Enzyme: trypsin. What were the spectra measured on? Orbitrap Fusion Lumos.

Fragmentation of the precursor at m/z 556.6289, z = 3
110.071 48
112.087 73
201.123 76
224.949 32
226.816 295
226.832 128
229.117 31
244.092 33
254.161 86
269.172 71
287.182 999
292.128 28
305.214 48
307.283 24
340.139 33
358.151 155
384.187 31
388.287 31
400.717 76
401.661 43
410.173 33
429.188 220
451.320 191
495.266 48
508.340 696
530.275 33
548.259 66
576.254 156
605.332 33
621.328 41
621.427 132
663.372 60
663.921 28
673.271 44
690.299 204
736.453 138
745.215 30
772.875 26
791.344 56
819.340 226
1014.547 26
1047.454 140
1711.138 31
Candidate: HGYAFNELDLGK[+304.2071] (confidence 0.99)
PTMs: a TMTpro tag on K12; Elemental formula: C70[13C]7H115N17[15N]2O22; Calculated mass: 1666.8640 Da; Precursor mass error: +0.5 ppm; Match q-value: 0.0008; Precursor neutral mass: 1666.865 Da; Residues whose order the peaks leave open: H1-Y3
Marked peaks:
451.320	y1+
508.340	y2+
621.427	y3+
736.453	y4+
358.151	b3+
429.188	b4+
576.254	b5+
690.299	b6+
819.340	b7+
410.173	b7++
1047.454	b9+
340.139	b3-H2O+
673.271	b6-NH3+
401.661	b7-NH3++
548.259	a5+
791.344	a7+
201.123	LD-CO internal
229.117	LD internal
244.092	NE internal
292.128	GYA internal
110.071	imm(H)
305.214	tag ion